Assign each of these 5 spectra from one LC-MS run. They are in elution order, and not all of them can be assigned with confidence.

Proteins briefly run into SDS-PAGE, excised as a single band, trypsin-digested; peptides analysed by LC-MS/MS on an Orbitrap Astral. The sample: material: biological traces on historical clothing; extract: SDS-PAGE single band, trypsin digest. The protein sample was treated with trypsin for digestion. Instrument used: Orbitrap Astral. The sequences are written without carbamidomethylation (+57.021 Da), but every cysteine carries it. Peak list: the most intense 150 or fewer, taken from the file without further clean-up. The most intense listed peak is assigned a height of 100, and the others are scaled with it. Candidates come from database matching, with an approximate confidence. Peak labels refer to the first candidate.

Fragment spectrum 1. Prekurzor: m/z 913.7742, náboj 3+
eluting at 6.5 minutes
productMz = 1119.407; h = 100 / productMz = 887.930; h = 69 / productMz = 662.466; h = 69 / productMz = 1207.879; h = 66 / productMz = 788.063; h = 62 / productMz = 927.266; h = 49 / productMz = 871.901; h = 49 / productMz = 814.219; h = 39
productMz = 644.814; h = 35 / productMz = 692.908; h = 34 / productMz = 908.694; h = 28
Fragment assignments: nothing assigned
Sequences that fit: unassigned

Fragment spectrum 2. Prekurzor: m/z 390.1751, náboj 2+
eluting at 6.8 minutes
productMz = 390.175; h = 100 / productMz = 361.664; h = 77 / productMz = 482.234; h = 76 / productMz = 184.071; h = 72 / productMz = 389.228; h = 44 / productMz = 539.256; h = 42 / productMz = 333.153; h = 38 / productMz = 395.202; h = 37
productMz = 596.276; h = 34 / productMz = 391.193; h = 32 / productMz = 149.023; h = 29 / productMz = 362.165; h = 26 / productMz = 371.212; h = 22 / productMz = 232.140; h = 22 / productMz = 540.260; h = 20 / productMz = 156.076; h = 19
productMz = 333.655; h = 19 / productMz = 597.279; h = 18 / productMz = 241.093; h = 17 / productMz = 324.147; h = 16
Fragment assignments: y2 232.140, y3 395.202, y4 482.234, y5 539.256, y6 596.276, y7++ 333.153, y8++ 361.664, b3 184.071, b4 241.093, y7-H2O++ 324.147, a3 156.076, precursor++ 390.175, y7++ iso1 333.655, y8++ iso1 362.165, y5 iso1 540.260, y6 iso1 597.279
Sequences that fit:
- GGS[-18.0106]GGSYGR: high, 90%
Modifications: dehydration on S3; Intensity explained: 83%

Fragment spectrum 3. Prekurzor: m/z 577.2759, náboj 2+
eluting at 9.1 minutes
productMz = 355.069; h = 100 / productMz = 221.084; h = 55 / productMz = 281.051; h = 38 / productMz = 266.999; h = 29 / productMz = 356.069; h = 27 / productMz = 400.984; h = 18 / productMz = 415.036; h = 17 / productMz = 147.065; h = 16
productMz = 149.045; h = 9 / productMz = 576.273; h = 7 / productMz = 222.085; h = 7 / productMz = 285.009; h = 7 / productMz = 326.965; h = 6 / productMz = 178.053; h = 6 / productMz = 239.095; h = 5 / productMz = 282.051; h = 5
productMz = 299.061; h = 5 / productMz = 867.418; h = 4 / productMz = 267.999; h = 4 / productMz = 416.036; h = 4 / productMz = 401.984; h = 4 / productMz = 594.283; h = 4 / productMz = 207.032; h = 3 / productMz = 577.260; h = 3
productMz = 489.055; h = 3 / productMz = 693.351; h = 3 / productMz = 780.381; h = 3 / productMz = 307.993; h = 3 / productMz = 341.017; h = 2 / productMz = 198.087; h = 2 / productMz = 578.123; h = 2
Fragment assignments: y6 594.283, y7 693.351, y8 780.381, y9 867.418, b3-H2O 198.087
Sequences that fit:
- GSAASSVSSASSR: high, 90%
Modifications: none; Intensity explained: 4%

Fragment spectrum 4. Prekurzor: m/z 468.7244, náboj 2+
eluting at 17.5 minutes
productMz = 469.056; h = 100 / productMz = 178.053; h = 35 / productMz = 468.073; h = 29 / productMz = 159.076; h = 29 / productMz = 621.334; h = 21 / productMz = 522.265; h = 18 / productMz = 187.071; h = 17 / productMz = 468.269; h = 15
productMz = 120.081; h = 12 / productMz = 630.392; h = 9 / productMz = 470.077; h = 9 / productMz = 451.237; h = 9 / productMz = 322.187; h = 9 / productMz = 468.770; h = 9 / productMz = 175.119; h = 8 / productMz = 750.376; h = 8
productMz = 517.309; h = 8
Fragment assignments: y1 175.119, y2 322.187, y4 522.265, y5 621.334, y6 750.376, b2 187.071, a2 159.076, immonium F 120.081
Sequences that fit:
- DAEVAEFR: very high, 99%
Modifications: none; Intensity explained: 35%

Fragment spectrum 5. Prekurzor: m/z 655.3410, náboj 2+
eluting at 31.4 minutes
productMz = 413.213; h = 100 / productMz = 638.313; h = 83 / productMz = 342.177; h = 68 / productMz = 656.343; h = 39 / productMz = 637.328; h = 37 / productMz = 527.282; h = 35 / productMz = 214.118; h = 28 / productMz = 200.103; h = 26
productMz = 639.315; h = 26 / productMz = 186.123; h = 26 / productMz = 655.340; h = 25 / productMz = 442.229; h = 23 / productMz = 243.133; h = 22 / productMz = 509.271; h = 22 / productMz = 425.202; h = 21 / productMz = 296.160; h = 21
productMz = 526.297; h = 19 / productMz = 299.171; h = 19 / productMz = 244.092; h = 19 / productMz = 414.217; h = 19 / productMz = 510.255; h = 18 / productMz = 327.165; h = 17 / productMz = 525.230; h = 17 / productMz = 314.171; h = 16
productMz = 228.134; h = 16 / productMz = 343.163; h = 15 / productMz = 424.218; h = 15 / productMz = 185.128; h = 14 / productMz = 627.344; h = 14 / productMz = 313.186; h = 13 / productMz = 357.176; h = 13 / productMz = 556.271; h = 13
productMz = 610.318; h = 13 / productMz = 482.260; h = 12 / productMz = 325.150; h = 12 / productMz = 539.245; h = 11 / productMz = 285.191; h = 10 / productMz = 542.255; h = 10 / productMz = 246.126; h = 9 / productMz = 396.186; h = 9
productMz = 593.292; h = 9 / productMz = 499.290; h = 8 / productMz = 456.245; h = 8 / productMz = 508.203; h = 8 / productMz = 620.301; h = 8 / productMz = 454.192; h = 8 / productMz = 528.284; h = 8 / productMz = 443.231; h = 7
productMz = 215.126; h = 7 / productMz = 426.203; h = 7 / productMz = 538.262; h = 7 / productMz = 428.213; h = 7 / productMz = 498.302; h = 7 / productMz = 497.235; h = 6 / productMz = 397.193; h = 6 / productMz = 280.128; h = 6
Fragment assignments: y4 509.271, y5 610.318, b2 243.133, b3 357.176, y5-NH3 593.292, precursor++ 655.340
Sequences that fit:
- EINKNTTFNTK: very low, 35%
- NLLSLMHHSTR at M+1: very low, 20%